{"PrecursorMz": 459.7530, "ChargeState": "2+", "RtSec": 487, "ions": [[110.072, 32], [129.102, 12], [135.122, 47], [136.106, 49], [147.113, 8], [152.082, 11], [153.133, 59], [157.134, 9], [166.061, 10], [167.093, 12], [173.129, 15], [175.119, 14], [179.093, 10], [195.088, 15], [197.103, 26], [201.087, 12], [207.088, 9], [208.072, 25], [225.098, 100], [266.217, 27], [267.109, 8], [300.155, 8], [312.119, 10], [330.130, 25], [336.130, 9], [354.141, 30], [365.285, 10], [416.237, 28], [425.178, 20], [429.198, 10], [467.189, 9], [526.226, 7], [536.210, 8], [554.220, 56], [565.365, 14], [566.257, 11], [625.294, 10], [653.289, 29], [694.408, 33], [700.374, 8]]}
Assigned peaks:
153.133	y1 +K[Label:13C(6)]
266.217	y2 +L
365.285	y3 +V
565.365	y5 +AE
694.408	y6 +E
416.237	y7++ +H
225.098	b2 +SH
354.141	b3 +E
425.178	b4 +A
554.220	b5 +E
653.289	b6 +V
135.122	y1-H2O
136.106	y1-NH3
207.088	b2-H2O
336.130	b3-H2O
536.210	b5-H2O
197.103	a2
526.226	a5
625.294	a6
201.087	int EA
267.109	int HE
300.155	int AEV
312.119	int EAE-H2O
330.130	int EAE
429.198	int EAEV
467.189	int HEAE
110.072	immonium H
Likeliest peptide: SHEAEVLK[Label:13C(6)]
Match confidence: 99%
Molecular formula: C33[13C]6H65N11O14
Precursor error: +0.1 ppm
Intensity explained: 81%
Bonds covered: 7 of 7
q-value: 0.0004
Organism: Mus musculus
Order taken from the database: none

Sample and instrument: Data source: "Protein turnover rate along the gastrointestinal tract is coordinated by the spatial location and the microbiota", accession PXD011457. Source organism: Mus musculus. Peptides were produced with trypsin as the protease. The fragments were produced by HCD.